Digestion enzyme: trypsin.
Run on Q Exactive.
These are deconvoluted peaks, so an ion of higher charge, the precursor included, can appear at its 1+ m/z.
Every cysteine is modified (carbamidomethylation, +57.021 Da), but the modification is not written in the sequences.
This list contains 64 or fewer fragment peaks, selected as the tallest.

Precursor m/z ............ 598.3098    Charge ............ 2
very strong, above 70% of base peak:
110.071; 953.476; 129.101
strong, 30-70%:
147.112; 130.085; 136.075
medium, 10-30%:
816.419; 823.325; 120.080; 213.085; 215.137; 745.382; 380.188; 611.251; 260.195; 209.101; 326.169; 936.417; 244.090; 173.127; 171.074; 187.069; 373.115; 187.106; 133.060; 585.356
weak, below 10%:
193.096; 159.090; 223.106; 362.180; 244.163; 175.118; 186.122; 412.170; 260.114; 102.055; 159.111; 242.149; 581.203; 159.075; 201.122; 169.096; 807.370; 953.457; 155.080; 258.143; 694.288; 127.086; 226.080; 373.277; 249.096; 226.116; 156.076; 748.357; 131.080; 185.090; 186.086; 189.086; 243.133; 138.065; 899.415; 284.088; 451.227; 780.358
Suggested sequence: LEHACPDILK 99%
Mods: only the fixed ones
Monoisotopic mass: 1194.6067 Da
Mass error: -1.4 ppm
Bond coverage: 7 of 9
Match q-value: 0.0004
Labelled peaks: immonium E = 102.055, immonium H = 110.071, y1-H2O = 129.101, y1-NH3 = 130.085, y1 = 147.112, int. PD-CO = 185.090, int. HA = 209.101, int. PD = 213.085, a2 = 215.137, b2 = 243.133, y2 = 260.195, int. PDI = 326.169, b3-H2O = 362.180, int. CPD = 373.115, y3 = 373.277, b3 = 380.188, b7²⁺ = 412.170, b4 = 451.227, y5 = 585.356, b5 = 611.251, y6 = 745.382, y7 = 816.419, b7 = 823.325, b8 = 936.417, y8 = 953.476